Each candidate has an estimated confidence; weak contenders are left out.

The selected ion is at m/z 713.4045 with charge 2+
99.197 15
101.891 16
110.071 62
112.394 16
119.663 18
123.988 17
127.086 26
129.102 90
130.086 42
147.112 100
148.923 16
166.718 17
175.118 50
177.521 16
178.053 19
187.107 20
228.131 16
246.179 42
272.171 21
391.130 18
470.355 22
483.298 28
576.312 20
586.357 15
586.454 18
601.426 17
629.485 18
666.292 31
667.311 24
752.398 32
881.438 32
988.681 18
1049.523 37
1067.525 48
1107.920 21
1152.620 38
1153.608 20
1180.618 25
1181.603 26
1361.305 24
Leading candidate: GGLVRPGDEVSIVK
Confidence: 90%
Chemical formula: C62H108N18O20
Theoretical neutral mass: 1424.7987 Da
Error: -3.0 ppm
Explained intensity: 42%
Backbone bonds with an ion: 6 of 13
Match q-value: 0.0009
Protein: MOSC domain-containing protein (NITMOv2_1080, A0A0K2G966)
Species: Nitrospira moscoviensis
Neutral mass: 1424.794 Da
Residues whose order the peaks leave open: G1-L3, V4-R5, P6-D8, V10-I12
Peak assignments: 129.102 y1-H2O, 130.086 y1-NH3, 147.112 y1, 228.131 b3, 246.179 y2, 483.298 b5, 752.398 b8, 881.438 b9, 1049.523 b11-H2O, 1152.620 a12, 1180.618 b12

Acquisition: The sample originates from Nitrospira moscoviensis. Conditions of this sample: run type: fraction series; strain: M-1; genome: NZ_CP011801.1; material: cells; medium: NOB mineral salts medium with nitrite; setting: membrane bioreactor, steady state; extract: soluble protein fraction, high pH reversed-phase fractionated; fraction: high pH fraction 3. Cleavage enzyme: trypsin. Instrument | Q Exactive.